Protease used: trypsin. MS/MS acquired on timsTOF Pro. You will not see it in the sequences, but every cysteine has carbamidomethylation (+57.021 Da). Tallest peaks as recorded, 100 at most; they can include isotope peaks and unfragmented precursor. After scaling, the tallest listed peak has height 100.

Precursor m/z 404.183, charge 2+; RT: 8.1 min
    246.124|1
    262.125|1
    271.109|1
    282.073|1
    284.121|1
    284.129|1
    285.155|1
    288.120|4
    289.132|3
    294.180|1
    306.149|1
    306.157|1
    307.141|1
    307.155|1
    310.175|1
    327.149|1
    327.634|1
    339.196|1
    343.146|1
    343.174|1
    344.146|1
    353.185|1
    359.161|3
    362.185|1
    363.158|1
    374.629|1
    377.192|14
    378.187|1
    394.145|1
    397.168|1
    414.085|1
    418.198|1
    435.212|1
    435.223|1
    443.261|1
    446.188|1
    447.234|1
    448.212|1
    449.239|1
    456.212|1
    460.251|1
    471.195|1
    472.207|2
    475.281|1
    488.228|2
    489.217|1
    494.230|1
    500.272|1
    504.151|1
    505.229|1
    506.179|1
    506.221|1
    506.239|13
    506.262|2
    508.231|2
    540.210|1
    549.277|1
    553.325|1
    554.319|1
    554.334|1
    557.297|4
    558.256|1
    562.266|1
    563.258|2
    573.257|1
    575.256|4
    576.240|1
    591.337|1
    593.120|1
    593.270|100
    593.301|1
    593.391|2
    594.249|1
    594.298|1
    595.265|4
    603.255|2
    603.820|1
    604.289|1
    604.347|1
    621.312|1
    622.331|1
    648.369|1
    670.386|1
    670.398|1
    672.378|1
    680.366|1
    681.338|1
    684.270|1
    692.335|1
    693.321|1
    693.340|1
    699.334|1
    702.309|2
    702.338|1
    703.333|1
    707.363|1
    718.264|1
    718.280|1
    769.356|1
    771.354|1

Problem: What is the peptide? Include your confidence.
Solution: DVSEAMR
Probability: 95%

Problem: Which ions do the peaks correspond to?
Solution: 306.157 y2; 377.192 y3; 506.239 y4; 593.270 y5; 692.335 y6; 289.132 y2-NH3; 488.228 y4-H2O; 489.217 y4-NH3; 575.256 y5-H2O; 576.240 y5-NH3; 284.121 b3-H2O; 288.120 int(SEA)

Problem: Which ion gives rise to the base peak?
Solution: Ion y5 is the peak at m/z 593.270: the last 5 residues (SEAMR), charge 1+.

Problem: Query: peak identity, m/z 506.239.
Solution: The peak at m/z 506.239 comes from y4, that is, the last 4 residues (EAMR), charge 1+.

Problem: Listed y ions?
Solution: y2, y3, y4, y5 and y6.